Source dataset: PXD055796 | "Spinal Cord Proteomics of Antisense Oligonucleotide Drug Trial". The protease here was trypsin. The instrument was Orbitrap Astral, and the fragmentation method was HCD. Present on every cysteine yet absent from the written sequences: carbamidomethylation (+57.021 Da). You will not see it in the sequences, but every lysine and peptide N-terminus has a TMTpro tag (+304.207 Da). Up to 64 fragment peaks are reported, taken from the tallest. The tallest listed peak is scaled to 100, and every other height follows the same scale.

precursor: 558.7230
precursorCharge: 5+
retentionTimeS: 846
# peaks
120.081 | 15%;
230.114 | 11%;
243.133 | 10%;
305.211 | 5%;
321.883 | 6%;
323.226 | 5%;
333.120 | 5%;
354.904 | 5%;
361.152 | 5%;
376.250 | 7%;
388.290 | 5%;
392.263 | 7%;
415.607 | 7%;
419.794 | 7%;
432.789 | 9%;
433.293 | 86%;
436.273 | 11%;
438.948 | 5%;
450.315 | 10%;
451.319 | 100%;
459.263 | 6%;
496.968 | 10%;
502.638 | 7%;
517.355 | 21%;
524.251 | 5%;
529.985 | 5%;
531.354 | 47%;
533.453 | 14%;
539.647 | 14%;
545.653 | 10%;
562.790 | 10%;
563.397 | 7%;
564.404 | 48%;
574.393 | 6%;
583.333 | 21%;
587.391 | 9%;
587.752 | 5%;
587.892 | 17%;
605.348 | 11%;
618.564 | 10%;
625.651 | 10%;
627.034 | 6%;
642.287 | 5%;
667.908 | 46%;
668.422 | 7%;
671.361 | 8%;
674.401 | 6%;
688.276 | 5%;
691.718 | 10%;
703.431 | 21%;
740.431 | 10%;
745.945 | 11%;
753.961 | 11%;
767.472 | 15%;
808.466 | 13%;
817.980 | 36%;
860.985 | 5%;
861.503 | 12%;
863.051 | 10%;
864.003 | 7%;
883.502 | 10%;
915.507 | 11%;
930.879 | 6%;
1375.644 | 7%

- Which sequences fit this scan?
  AGKPVICATQMLESMIK [high, 99%]

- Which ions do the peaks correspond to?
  {"internal TQ": 230.11, "internal LE": 243.13, "internal CAT": 333.12, "internal TQM": 361.15, "b(1)": 376.25, "b(3)^2": 433.29, "y(1)": 451.32, "b(5)^2": 531.35, "y(2)": 564.40, "b(6)^2": 587.89, "b(7)^2": 667.91, "b(8)^2": 703.43, "b(9)^2": 753.96, "b(10)^2": 817.98, "b(11)^2": 883.50}